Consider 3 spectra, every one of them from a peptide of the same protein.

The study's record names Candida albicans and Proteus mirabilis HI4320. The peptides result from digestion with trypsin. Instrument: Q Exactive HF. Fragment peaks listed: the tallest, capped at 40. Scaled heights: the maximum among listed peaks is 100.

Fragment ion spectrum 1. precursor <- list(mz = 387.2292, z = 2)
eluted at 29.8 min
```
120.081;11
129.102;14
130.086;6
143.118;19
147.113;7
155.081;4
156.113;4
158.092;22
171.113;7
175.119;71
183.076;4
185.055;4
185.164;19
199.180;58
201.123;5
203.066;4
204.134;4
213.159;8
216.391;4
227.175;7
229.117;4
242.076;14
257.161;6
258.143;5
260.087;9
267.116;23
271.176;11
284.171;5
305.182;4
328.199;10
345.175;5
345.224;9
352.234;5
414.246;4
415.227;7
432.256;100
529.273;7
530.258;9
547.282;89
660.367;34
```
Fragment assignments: 175.119: y1 +R | 345.224: y3 +GL | 432.256: y4 +S | 547.282: y5 +D | 660.367: y6 +L | 227.175: b2 +LL | 158.092: y1-NH3 | 271.176: y2-NH3 | 328.199: y3-NH3 | 414.246: y4-H2O | 415.227: y4-NH3 | 529.273: y5-H2O | 530.258: y5-NH3 | 199.180: a2 | 143.118: int GL-CO | 171.113: int GL | 185.055: int DS-H2O | 201.123: int LD-CO | 203.066: int DS | 229.117: int LD | 242.076: int DSG-H2O | 258.143: int SGL | 260.087: int DSG
Shortlist:
  LLDSGLR: 0.99

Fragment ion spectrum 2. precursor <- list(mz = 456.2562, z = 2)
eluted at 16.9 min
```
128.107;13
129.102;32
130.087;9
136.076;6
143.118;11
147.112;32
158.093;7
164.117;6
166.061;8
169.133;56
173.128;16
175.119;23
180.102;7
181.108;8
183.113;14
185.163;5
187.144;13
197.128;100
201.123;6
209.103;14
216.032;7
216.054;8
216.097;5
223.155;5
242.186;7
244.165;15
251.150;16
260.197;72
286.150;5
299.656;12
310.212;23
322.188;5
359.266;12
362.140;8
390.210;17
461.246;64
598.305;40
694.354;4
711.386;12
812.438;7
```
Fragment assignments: 175.119: y1 +R | 390.210: y3 +SQ | 461.246: y4 +A | 598.305: y5 +H | 299.656: y5++ | 711.386: y6 +L | 812.438: y7 +T | 201.123: b2 +VT | 158.093: y1-NH3 | 286.150: y2-NH3 | 183.113: b2-H2O | 173.128: a2 | 322.188: int LHA
Shortlist:
  VTLHASQR: 0.99

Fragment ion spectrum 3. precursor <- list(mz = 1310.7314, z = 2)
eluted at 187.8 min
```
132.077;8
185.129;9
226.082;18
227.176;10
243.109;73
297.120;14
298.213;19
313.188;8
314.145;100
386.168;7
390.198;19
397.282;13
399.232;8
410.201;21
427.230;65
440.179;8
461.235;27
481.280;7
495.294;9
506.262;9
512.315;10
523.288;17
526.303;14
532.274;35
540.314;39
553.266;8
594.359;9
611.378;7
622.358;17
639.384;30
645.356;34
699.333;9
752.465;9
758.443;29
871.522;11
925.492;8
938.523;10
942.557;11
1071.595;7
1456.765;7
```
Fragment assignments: 390.198: y3 +NEK | 461.235: y4 +A | 532.274: y5 +A | 645.356: y6 +L | 758.443: y7 +I | 871.522: y8 +I | 942.557: y9 +A | 1071.595: y10 +E | 1456.765: y13 +EQQ | 243.109: b2 +NQ | 314.145: b3 +A | 427.230: b4 +L | 540.314: b5 +L | 639.384: b6 +V | 752.465: b7 +I | 938.523: b9 +AD | 226.082: b2-NH3 | 297.120: b3-NH3 | 410.201: b4-NH3 | 523.288: b5-NH3 | 622.358: b6-NH3 | 399.232: a4 | 512.315: a5 | 185.129: int AL | 227.176: int LL | 298.213: int ALL | 313.188: int QAL | 386.168: int EQQ | 397.282: int ALLV
Shortlist:
  NQALLVIADLLEQQEAIILAANEK: 0.99

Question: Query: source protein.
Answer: Gamma-glutamyl phosphate reductase (proA, B4EUV1, Proteus mirabilis).

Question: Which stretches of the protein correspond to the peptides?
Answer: NQALLVIADLLEQQEAIILAANEK (25-48), LLDSGLR (98-104), VTLHASQR (282-289).

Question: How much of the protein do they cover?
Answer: They account for 39 of the protein's 417 residues (9%).